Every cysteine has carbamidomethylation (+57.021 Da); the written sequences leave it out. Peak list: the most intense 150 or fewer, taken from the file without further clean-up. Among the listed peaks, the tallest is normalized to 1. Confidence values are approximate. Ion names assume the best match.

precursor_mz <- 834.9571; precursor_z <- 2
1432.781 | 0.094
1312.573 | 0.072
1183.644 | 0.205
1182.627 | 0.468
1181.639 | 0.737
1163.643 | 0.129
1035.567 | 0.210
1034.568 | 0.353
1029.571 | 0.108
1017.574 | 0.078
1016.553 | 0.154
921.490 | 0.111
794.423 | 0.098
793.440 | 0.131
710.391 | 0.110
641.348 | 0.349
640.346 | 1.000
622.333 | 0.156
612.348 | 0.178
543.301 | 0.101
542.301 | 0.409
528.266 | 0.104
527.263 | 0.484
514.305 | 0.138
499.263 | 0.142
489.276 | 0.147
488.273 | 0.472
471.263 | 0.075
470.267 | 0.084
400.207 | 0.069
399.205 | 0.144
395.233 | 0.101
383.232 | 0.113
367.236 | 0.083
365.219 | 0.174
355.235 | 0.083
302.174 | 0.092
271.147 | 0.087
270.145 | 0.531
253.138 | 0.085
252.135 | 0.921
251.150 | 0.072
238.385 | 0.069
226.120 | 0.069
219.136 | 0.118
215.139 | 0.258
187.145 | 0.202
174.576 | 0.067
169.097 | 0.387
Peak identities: 219.136 = y2 +LS, 488.273 = y5 +PAT, 1029.571 = y10, 527.263 = b4, 640.346 = b5 +L, 921.490 = b8 +PPS, 1034.568 = b9 +I, 1181.639 = b10 +F, 302.174 = y3-H2O, 470.267 = y5-H2O, 622.333 = b5-H2O, 1016.553 = b9-H2O, 1163.643 = b10-H2O, 1432.781 = b13-H2O, 169.097 = PA internal, 187.145 = TL-CO internal, 215.139 = TL internal, 251.150 = LH internal, 252.135 = PAT-H2O internal, 270.145 = PAT internal, 383.232 = PATL internal, 395.233 = LPPS internal, 542.301 = PPSIF internal, 253.138 = PAT-H2O internal+i, 271.147 = PAT internal+i, 489.276 = y5+i, 528.266 = b4+i, 543.301 = PPSIF internal+i, 641.348 = b5+i, 1035.567 = b9+i
Putative peptide: EFLHLPPSIFPATLS (90%)
Mass error: +4.4 ppm | Share of listed intensity explained: 77% | Peptide ends: one end was not made by the enzyme | Stretches of unproven order: E1-H4, P6-S8, P11-T13, L14-S15

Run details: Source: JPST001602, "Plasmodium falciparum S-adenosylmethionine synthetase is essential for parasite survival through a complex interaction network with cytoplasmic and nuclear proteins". The sample: organism: Plasmodium falciparum; strain: NF54; extract: streptavidin pull-down of biotinylated proteins; method: nanoLC-MS/MS Orbitrap Exploris 480 DDA positive mode. enzyme=trypsin. Fragmentation: HCD.